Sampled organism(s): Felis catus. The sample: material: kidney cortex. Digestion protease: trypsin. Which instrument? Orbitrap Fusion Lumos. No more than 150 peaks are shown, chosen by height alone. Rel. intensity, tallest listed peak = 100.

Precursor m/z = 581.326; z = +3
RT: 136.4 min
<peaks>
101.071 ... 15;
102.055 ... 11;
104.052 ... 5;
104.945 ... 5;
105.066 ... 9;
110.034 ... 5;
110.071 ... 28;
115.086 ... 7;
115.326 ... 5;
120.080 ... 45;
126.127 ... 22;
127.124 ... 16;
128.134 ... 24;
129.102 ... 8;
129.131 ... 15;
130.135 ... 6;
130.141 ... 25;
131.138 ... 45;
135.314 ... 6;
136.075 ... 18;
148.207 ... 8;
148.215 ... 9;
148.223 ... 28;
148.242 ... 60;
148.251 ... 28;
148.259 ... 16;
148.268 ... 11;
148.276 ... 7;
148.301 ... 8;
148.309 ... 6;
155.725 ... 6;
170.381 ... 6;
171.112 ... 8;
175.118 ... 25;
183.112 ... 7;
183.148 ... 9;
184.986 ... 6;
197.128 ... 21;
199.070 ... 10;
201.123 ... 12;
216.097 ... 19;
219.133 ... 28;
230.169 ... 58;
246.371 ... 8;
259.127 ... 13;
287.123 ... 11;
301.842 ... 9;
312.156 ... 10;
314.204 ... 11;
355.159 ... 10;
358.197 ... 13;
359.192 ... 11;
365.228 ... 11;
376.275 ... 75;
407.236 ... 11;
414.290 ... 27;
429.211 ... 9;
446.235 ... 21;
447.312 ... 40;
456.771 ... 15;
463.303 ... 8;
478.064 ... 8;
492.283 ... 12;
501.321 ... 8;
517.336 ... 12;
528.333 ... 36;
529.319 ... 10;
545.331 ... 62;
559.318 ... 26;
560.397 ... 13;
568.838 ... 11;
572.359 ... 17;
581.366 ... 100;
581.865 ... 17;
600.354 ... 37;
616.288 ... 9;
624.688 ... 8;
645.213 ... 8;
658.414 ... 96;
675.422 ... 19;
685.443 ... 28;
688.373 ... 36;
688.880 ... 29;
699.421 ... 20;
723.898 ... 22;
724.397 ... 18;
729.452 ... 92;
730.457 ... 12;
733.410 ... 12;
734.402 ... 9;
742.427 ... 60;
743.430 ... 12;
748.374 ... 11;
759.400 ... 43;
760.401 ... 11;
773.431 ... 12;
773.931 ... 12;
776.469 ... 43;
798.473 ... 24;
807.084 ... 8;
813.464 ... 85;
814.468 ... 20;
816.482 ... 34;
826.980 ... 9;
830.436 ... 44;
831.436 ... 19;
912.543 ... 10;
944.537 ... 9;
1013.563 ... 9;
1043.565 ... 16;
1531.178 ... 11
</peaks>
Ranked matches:
1. [TMT6plex]-VQAVDAVAAELAAER | firm, 99%
PTMs: a TMT 6/10/11-plex tag on the N-terminus
Chemical formula: C72[13C]4H129N20[15N]O25
Explained intensity: 28%
Backbone bonds with an ion: 8 of 14
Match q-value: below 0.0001
From protein: Spectrin beta chain (SPTBN2, A0ABI8ASC8)
Species: Felis catus
Observed mass: 1740.956 Da
Order not shown by the fragments: V1-A3, V4-D5, A9-E10, A12-E14
Peaks accounted for: 101.071 immonium Q | 102.055 immonium E | 126.127 reporter | 127.124 reporter | 128.134 reporter | 129.131 reporter | 130.135 reporter | 130.141 reporter | 131.138 reporter | 175.118 y1+ | 230.169 intact tag | 429.211 y4-NH3+ | 446.235 y4+ | 528.333 b3+ | 559.318 y5+ | 742.427 b5+ | 743.430 b5+ isotope | 759.400 y7+ | 760.401 y7+ isotope | 813.464 b6+ | 814.468 b6+ isotope | 830.436 y8+ | 831.436 y8+ isotope | 912.543 b7+